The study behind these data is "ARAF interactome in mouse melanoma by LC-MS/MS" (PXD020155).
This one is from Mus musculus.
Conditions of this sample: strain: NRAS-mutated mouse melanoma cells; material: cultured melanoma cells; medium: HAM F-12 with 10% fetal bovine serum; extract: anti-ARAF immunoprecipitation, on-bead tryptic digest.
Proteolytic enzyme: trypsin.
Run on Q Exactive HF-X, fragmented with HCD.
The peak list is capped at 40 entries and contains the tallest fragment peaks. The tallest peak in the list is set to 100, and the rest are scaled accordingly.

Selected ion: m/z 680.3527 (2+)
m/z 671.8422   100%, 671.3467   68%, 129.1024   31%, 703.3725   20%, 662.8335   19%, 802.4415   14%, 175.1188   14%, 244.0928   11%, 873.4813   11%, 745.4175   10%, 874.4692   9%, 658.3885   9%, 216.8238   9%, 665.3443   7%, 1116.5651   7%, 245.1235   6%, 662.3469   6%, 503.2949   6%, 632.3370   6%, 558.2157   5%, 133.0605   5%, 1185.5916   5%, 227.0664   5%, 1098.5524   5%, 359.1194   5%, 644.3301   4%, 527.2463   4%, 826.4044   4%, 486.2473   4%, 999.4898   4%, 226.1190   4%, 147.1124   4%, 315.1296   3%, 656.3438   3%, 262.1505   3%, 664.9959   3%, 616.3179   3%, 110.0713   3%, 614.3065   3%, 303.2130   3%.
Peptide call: QGSGRESPSLVSR
Estimated confidence: very strong, 99%
Modifications: none
Elemental formula: C54H94N20O21
Calculated mass: 1358.6902 Da
Precursor mass error: +0.4 ppm
Intensity explained: 54%
Protein match: Ataxin-2-like protein (Atxn2l, Q7TQH0)
Protein positions: 331-343
Fragment assignments:
| m/z | ion |
|---|---|
| 175.1188 | y(1) +R |
| 262.1505 | y(2) +S |
| 658.3885 | y(6) |
| 745.4175 | y(7) +S |
| 874.4692 | y(8) +E |
| 616.3179 | y(12)++ |
| 486.2473 | b(5) |
| 999.4898 | b(10) |
| 1098.5524 | b(11) +V |
| 1185.5916 | b(12) +S |
| 245.1235 | a(3) |
| 671.3467 | prec-H2O++ |
| 671.8422 | prec-NH3++ |